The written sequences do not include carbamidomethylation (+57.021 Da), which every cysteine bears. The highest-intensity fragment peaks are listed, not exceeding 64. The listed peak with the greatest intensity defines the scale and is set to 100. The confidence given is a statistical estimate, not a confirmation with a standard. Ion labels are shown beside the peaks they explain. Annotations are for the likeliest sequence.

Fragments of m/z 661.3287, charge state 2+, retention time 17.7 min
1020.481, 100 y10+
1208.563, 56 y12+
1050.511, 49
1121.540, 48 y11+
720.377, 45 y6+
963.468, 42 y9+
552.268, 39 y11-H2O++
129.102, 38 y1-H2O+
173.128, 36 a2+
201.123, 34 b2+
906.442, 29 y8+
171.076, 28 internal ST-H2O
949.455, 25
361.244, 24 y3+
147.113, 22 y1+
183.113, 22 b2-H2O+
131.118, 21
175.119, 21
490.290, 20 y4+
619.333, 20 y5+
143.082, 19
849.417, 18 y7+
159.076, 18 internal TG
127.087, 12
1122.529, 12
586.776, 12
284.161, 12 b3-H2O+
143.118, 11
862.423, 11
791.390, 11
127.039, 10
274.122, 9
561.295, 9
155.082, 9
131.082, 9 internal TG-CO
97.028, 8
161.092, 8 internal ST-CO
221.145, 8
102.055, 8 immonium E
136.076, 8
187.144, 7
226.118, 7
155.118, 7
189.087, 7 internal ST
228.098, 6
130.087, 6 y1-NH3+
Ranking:
- ISTGGGETEETLK [0.99]
Mods: none | Elemental formula: C54H92N14O24 | Mass error: +1.5 ppm | Share of listed intensity explained: 70% | Bonds covered: 11 of 12 | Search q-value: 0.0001 | Protein: Periostin (POSTN, Q15063) | Position in protein: 765-777 | Species: Homo sapiens | Neutral mass: 1320.643 Da | Order taken from the database: T11-L12

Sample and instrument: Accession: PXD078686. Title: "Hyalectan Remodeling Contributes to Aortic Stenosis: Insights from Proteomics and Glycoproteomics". Source organism: Homo sapiens. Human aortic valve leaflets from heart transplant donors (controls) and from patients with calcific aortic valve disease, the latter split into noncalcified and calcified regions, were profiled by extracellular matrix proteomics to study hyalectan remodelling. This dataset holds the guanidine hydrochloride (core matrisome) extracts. Conditions of this sample: material: aortic valve leaflet; extract: 4 M guanidine hydrochloride extract (core matrisome), deglycosylated. Proteins were subjected to digestion with trypsin. MS instrument: Q Exactive HF | fragmentation: HCD.